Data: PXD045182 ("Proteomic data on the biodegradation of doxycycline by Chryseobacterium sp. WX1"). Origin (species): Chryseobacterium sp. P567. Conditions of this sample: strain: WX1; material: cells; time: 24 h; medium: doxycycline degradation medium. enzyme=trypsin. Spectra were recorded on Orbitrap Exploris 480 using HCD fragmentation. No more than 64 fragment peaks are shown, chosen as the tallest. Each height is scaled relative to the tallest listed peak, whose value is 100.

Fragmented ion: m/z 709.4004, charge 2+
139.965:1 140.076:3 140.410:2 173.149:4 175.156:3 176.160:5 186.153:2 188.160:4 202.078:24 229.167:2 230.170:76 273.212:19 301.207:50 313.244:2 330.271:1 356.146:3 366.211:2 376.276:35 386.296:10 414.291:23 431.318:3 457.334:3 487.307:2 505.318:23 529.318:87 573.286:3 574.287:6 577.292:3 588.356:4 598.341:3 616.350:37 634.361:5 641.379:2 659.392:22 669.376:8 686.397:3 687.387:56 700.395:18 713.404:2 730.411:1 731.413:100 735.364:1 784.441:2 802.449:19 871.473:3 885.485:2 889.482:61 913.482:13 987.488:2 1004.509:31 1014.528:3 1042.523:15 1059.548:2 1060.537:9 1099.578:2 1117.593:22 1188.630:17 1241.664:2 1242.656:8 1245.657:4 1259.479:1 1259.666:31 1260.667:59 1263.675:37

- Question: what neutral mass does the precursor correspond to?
  1416.786 Da. Working: subtract the proton mass 1.00728 from the m/z, then multiply by 2.

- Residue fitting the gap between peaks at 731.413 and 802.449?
  The step is 71.036; alanine (A) has residue mass 71.037 and matches it.

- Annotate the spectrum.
  376.276 is y1 +K(+229.16), 505.318 is y2 +E, 634.361 is y3 +E, 731.413 is y4 +P, 366.211 is y4++, 802.449 is y5 +A, 889.482 is y6 +S, 1004.509 is y7 +D, 1117.593 is y8 +I, 301.207 is b1 +(+229.16)-A, 414.291 is b2 +I, 529.318 is b3 +D, 616.350 is b4 +S, 687.387 is b5 +A, 784.441 is b6 +P, 913.482 is b7 +E, 1042.523 is b8 +E, 487.307 is y2-H2O, 713.404 is y4-H2O, 871.473 is y6-H2O, 987.488 is y7-NH3, 1099.578 is y8-H2O, 598.341 is b4-H2O, 669.376 is b5-H2O, 273.212 is a1, 386.296 is a2, 588.356 is a4, 659.392 is a5, 885.485 is a7, 1014.528 is a8, 700.395 is precursor-H2O++, 356.146 is internal-PEE, 230.170 is cleaved tag

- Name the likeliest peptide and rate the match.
  (+229.16)-AIDSAPEEK(+229.16)
Match probability: 99%

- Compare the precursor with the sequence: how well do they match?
  Taking 709.4006 as the calculated m/z, the error equals -0.3 ppm.

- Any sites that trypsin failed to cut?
  No missed cleavages.

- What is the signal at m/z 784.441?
  That peak, m/z 784.441, is b6: the first 6 residues (AIDSAP), charge 1+.